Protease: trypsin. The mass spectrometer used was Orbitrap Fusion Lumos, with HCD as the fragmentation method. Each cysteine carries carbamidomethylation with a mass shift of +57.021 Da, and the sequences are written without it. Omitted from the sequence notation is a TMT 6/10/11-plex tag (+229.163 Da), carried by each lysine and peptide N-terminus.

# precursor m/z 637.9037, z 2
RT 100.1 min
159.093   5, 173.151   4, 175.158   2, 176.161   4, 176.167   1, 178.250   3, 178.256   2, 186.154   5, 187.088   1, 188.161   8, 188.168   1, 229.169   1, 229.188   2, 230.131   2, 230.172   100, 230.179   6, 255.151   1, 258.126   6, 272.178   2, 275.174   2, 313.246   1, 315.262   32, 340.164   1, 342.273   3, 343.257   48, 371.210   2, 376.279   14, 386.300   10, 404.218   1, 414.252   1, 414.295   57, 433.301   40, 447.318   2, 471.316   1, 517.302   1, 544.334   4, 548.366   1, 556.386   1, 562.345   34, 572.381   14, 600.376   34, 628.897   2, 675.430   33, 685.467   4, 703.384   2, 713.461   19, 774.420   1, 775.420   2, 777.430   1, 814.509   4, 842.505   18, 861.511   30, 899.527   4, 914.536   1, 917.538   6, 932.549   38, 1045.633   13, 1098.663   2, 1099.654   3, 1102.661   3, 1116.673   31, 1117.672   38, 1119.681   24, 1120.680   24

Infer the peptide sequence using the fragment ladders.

Since the precursor at m/z 637.9037 has charge 2+, its neutral mass is 1273.793 Da.

Series: y; read from: C-terminus; start: water plus a proton (19.018):
y1 376.279: +357.261 = K(+229.16)
y2 433.301: +57.022 = G
y3 562.345: +129.044 = E
y4 675.430: +113.085 = L/I
y5 861.511: +186.081 = W
y6 932.549: +71.038 = A
Final y -> MH+: 342.25 = L/I with the terminal +229.16

b series, N-terminal end first, starting from the mass of a proton (1.007):
b1 343.257: +342.250 = L/I with the terminal +229.16
b2 414.295: +71.038 = A
b3 600.376: +186.081 = W
b4 713.461: +113.085 = L/I
b5 842.505: +129.044 = E
b6 899.527: +57.022 = G
From: last b ion; to: whole peptide (MH+ - H2O); difference: 357.26 = K(+229.16)

Match: LAWLEGK, calculated mass 1273.780 Da. Note that the steps do not separate L from I.

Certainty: high
Fragment matches:
mz,ion
230.17,whole tag
414.30,b2
343.26,b1
433.30,y2
932.55,y6
562.35,y3
600.38,b3
675.43,y4
315.26,a1
861.51,y5
713.46,b4
842.51,b5
376.28,y1
572.38,a3
386.30,a2
258.13,AW internal
159.09,imm W
899.53,b6
814.51,a5
544.33,y3-H2O
685.47,a4
230.13,AW-CO internal
628.90,precursor-H2O^2
371.21,AWL internal
914.54,y6-H2O